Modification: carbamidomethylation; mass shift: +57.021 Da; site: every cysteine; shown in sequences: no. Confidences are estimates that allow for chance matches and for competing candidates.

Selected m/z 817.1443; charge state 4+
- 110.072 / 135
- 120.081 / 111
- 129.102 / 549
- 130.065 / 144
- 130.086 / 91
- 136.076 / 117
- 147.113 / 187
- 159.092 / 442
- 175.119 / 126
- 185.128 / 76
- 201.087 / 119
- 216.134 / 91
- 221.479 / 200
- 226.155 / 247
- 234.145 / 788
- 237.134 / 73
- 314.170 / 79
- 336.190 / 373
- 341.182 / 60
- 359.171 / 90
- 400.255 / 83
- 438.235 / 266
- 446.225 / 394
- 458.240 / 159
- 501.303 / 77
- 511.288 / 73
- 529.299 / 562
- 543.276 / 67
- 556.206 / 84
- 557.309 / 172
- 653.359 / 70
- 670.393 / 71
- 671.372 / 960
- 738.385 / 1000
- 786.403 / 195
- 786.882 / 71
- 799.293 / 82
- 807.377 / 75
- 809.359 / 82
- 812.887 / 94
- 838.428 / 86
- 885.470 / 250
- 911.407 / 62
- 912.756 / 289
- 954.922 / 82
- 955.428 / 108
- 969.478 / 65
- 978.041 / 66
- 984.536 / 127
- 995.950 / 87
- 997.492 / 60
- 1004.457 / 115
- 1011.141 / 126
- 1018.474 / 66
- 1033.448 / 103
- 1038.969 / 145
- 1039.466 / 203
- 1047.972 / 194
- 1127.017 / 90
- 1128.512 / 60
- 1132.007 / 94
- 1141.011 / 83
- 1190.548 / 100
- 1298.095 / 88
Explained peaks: 110.07 = imm(H); 129.10 = y1-H2O; 130.09 = y1-NH3; 147.11 = y1; 159.09 = imm(W); 185.13 = AL internal; 216.13 = b2; 226.16 = PK internal; 234.15 = y2; 314.17 = ALE internal; 336.19 = y6^2; 341.18 = DPK internal; 400.26 = b4; 438.24 = DPKP internal; 446.23 = y4; 501.30 = a5; 511.29 = b5-H2O; 529.30 = b5; 556.21 = PPDMD internal; 653.36 = y6-H2O; 671.37 = y6; 786.40 = y7; 838.43 = b8; 885.47 = y8; 911.41 = b17^2; 912.76 = y25^3; 954.92 = b18^2; 955.43 = b18^2 isotope; 969.48 = b9; 984.54 = y9; 995.95 = b19-NH3^2; 1004.46 = b19^2; 1011.14 = b28^3; 1038.97 = b20-H2O^2; 1039.47 = b20-NH3^2; 1047.97 = b20^2; 1132.01 = b21-H2O^2; 1141.01 = b21^2; 1190.55 = b22^2
ID: KSALEPPDMDQDAQSHASVSWVVDPKPDSK isolated at M+1 (prob. 90%)
Modifications: none; Calculated mass: 3263.5405 Da; Matched intensity: 71%; Measured neutral mass: 3264.548 Da (M+1 peak); Stretches of unproven order: K1-S2, A3-L4, P6-D8, D10-A17, P25-K26, P27-D28

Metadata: Organism of origin: Homo sapiens. Recorded for this sample: material: bladder tissue; method: LC-MS/MS, Q Exactive HF. Digestion enzyme: trypsin. Fragmentation was carried out by HCD.